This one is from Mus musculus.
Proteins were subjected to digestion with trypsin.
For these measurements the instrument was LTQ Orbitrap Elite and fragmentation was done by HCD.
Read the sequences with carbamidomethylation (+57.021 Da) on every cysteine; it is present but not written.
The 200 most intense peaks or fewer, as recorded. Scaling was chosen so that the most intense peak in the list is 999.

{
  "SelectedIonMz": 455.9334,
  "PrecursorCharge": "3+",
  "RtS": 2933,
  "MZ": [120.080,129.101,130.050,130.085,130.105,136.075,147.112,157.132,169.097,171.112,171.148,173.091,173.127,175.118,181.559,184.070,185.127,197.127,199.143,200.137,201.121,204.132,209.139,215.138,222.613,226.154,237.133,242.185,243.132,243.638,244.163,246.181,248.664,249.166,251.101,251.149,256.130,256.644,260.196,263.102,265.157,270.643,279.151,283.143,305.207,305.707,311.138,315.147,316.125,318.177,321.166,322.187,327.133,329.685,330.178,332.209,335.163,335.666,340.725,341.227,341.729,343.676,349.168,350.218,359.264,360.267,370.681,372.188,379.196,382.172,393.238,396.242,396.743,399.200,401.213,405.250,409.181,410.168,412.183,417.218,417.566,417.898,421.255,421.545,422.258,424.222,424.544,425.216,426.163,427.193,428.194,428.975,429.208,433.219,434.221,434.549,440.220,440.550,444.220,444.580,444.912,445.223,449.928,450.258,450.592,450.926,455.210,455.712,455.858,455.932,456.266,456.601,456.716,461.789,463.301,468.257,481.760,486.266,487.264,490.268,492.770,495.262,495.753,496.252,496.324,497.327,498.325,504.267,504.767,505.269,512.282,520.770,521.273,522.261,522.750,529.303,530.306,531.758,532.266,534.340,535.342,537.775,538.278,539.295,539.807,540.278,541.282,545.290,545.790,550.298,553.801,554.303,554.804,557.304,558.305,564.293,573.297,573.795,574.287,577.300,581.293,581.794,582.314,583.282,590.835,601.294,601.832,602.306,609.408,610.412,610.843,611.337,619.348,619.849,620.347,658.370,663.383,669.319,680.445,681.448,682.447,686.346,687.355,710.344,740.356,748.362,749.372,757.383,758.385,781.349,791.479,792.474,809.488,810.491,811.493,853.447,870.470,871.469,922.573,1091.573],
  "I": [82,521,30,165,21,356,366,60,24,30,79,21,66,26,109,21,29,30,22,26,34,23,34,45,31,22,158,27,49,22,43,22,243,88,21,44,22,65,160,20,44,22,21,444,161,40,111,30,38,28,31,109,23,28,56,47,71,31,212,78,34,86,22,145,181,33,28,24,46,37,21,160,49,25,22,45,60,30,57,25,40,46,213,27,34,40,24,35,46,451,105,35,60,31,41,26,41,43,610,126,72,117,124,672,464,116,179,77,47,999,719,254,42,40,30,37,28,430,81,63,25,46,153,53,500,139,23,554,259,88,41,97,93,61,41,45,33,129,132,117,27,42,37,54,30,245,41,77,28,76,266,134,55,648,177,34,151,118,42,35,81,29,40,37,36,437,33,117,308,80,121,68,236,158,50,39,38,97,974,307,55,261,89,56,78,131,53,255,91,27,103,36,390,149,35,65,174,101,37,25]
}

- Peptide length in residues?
  Residue count: 13.

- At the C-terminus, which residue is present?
  Lysine, written K.

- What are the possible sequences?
    KGSGNLEAIHVIK (99%)

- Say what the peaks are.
  y1 at 147.112 | y2 at 260.196 | y3 at 359.264 | y4 at 496.324 | y4++ at 248.664 | y5 at 609.408 | y5++ at 305.207 | y6 at 680.445 | y6++ at 340.725 | y7 at 809.488 | y7++ at 405.250 | y8 at 922.573 | y8++ at 461.789 | y11++ at 590.835 | y12++ at 619.348 | b4 at 330.178 | b5 at 444.220 | b5++ at 222.613 | b6 at 557.304 | b6++ at 279.151 | b7 at 686.346 | b7++ at 343.676 | b8 at 757.383 | b8++ at 379.196 | b9 at 870.470 | b10++ at 504.267 | b11++ at 553.801 | y1-H2O at 129.101 | y1-NH3 at 130.085 | y2-H2O at 242.185 | y6-NH3++ at 332.209 | y7-H2O at 791.479 | y7-H2O++ at 396.242 | b2-NH3 at 169.097 | b3-NH3 at 256.130 | b5-NH3 at 427.193 | b6-H2O at 539.295 | b6-NH3 at 540.278 | b6-NH3++ at 270.643 | b7-NH3 at 669.319 | b7-NH3++ at 335.163 | b8-NH3 at 740.356 | b8-NH3++ at 370.681 | b9-NH3 at 853.447 | b10-H2O++ at 495.262 | b10-NH3++ at 495.753 | b11-NH3++ at 545.290 | b12-NH3++ at 601.832 | prec-H2O+++ at 449.928 | prec-NH3+++ at 450.258 | prec+++ at 455.932 | internal AI-CO at 157.132 | internal AI at 185.127 | internal HV-CO at 209.139 | internal LE-CO at 215.138 | internal HV at 237.133 | internal LE at 243.132 | internal IH at 251.149 | internal GSGN at 316.125 | internal AIH at 322.187 | internal IHV at 350.218 | internal SGNL at 372.188 | internal AIHV at 421.255 | internal IHVI at 463.301 | y1-H2O 13C at 130.105 | y4++ 13C at 249.166 | y5++ 13C at 305.707 | b7-NH3++ 13C at 335.666 | y6++ 13C at 341.227 | y6++ 13C2 at 341.729 | y3 13C at 360.267 | y7-H2O++ 13C at 396.743 | internal AIHV 13C at 422.258 | b5-NH3 13C at 428.194 | b5 13C at 445.223 | prec-NH3+++ 13C at 450.592 | prec-NH3+++ 13C2 at 450.926 | prec+++ 13C at 456.266 | prec+++ 13C2 at 456.601 | b10-NH3++ 13C at 496.252 | y4 13C at 497.327 | b10++ 13C at 504.767 | b10++ 13C2 at 505.269 | b6-NH3 13C at 541.282 | b11-NH3++ 13C at 545.790 | b11++ 13C at 554.303 | b11++ 13C2 at 554.804 | b6 13C at 558.305 | y5 13C at 610.412 | y12++ 13C at 619.849 | y12++ 13C2 at 620.347 | y6 13C at 681.448 | y6 13C2 at 682.447 | b7 13C at 687.355 | b8 13C at 758.385 | y7 13C at 810.491 | y7 13C2 at 811.493 | b9 13C at 871.469